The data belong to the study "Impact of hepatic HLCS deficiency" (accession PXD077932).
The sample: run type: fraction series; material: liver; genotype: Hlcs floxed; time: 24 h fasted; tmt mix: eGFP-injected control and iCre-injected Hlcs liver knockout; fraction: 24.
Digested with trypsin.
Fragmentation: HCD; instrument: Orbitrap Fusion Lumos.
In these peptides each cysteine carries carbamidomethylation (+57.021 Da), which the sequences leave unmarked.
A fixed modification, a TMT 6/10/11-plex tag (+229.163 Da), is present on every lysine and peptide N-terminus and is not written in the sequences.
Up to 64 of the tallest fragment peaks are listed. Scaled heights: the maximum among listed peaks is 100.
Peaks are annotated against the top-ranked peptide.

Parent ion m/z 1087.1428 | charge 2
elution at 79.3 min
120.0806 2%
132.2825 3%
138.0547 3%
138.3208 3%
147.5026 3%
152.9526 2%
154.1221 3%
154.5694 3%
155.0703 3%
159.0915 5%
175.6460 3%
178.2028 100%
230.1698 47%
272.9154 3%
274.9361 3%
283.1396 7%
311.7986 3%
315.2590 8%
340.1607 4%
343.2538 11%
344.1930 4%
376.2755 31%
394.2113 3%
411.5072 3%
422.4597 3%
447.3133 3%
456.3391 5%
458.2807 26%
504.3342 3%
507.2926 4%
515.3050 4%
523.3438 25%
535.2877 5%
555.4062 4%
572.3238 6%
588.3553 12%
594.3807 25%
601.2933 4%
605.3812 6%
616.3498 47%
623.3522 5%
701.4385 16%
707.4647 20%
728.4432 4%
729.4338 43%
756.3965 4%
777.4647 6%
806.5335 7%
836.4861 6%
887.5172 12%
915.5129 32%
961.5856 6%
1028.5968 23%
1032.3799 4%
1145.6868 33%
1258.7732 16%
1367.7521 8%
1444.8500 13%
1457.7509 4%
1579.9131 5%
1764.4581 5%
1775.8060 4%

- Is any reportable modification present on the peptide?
  Modifications to report: none.

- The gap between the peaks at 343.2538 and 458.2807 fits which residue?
  Spacing 115.0269 -> aspartate (D), residue mass 115.0269.

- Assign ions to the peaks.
  376.2755 (y1), 523.3438 (y2), 594.3807 (y3), 707.4647 (y4), 806.5335 (y5), 1145.6868 (y9), 1258.7732 (y10), 1444.8500 (y11), 343.2538 (b1), 458.2807 (b2), 515.3050 (b3), 616.3498 (b4), 729.4338 (b5), 915.5129 (b6), 1028.5968 (b7), 1367.7521 (b11), 1579.9131 (b13), 315.2590 (a1), 588.3553 (a4), 701.4385 (a5), 887.5172 (a6), 283.1396 (int(PNA)), 340.1607 (int(GPNA)), 120.0806 (imm(F)), 159.0915 (imm(W)), 230.1698 (whole tag)

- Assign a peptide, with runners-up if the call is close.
  LDGTIWLGPNAVLAFK 99%

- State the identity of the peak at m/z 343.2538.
  m/z 343.2538 is assigned as b1, that is, the first residue (L), charge 1+.